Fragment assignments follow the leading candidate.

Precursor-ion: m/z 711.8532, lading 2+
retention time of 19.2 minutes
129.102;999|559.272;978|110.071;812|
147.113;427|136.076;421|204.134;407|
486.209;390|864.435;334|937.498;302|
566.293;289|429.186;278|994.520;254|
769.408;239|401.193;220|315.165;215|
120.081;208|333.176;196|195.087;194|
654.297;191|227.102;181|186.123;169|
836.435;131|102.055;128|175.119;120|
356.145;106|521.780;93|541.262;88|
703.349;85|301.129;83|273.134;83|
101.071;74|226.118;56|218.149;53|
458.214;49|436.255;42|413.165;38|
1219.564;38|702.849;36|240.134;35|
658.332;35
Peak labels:
- 147.113: y(1) +K
- 204.134: y(2) +G
- 333.176: y(3) +E
- 559.272: y(5) +PE
- 769.408: y(7) +PI
- 937.498: y(9) +PA
- 994.520: y(10) +G
- 566.293: y(11)++ +H
- 429.186: b(4)
- 486.209: b(5) +G
- 654.297: b(7) +PA
- 864.435: b(9) +PI
- 1219.564: b(12) +PEE
- 129.102: y(1)-H2O
- 186.123: y(2)-H2O
- 315.165: y(3)-H2O
- 541.262: y(5)-H2O
- 101.071: a(2)
- 401.193: a(4)
- 458.214: a(5)
- 836.435: a(9)
- 702.849: p-H2O++
- 195.087: int HG
- 226.118: int GPA
- 227.102: int PE
- 273.134: int YH-CO
- 301.129: int YH
- 356.145: int PEE
- 413.165: int PEEG
- 102.055: E immonium
- 110.071: H immonium
- 136.076: Y immonium
Call: GAYHGPAPIPEEGK (prob. 99%)
Calculated monoisotopic mass: 1421.6939 Da | Share of listed intensity explained: 93% | Bond coverage: 8 of 13 | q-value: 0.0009 | Observed mass: 1421.692 Da

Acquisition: The enzyme used for digestion was trypsin. Instrument of acquisition: Q Exactive HF.